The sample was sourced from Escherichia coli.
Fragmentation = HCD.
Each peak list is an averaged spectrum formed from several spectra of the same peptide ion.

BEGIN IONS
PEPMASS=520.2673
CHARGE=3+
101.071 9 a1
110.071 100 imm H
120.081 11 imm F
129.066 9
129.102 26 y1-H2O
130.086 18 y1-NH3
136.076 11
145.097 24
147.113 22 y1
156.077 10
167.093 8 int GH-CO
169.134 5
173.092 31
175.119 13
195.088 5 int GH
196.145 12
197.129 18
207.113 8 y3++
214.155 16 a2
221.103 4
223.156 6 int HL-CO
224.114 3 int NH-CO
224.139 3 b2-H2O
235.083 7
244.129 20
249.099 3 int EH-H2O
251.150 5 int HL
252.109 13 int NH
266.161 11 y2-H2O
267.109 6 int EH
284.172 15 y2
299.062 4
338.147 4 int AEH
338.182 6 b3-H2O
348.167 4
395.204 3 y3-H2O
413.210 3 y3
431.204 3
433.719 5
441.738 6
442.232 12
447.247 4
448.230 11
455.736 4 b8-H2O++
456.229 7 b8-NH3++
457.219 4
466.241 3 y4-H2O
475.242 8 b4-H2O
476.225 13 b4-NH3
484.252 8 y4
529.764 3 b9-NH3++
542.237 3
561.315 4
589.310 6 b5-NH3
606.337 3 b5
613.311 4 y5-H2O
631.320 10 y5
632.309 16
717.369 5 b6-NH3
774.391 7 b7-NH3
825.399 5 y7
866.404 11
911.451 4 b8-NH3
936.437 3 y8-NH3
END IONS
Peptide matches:
1. QINHLQGHFAEHK | 99%
Elemental formula: C69H103N23O19
Monoisotopic mass: 1557.7801 Da
Share of listed intensity explained: 61%
Bonds covered: 7 of 12